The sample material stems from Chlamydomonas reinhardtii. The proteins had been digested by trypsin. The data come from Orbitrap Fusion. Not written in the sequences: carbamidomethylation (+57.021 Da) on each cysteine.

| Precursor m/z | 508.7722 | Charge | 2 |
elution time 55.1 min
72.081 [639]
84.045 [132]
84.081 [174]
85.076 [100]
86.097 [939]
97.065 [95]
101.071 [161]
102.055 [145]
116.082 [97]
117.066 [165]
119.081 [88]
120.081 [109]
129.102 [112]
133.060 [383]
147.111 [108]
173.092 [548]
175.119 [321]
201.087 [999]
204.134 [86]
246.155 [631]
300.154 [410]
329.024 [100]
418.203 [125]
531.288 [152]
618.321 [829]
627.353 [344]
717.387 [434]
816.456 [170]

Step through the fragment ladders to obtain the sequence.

From precursor m/z 508.7722 and charge 2+, the neutral mass comes to 1015.530 Da.

y fragments, read from the C-terminus, starting with one water and one proton (19.018):
y1 175.119: +156.101 = R
y2 246.155: +71.036 = A
y4 418.203: +172.048 = maybe D + G; order not shown
y5 531.288: +113.085 = L/I
y6 618.321: +87.033 = S
y7 717.387: +99.066 = V
y8 816.456: +99.069 = V
Whole peptide (MH+) minus the last y ion: 200.08 = maybe A + E; order not shown

b ions: N-terminus first, starting mass one proton (1.007):
b2 201.087: +200.080 = maybe A + E; order not shown
b3 300.154: +99.067 = V

Result: <200.080>VVSL<172.048>AR, incomplete where a mass is shown. Mass does not tell L from I, so L stands for either.

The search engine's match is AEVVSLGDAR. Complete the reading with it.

AE accounts for the 200.080 gap (calc. 200.080).
GD accounts for the 172.048 gap (calc. 172.048).
Whole peptide: calculated 1015.530 Da, measured 1015.530.

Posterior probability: 99%
Fragment annotation: immonium V (72.081); immonium E-H2O (84.045); immonium L/I (86.097); immonium E (102.055); a2 (173.092); y1 (175.119); b2 (201.087); y2 (246.155); b3 (300.154); y4 (418.203); y5 (531.288); y6 (618.321); y7 (717.387); y8 (816.456)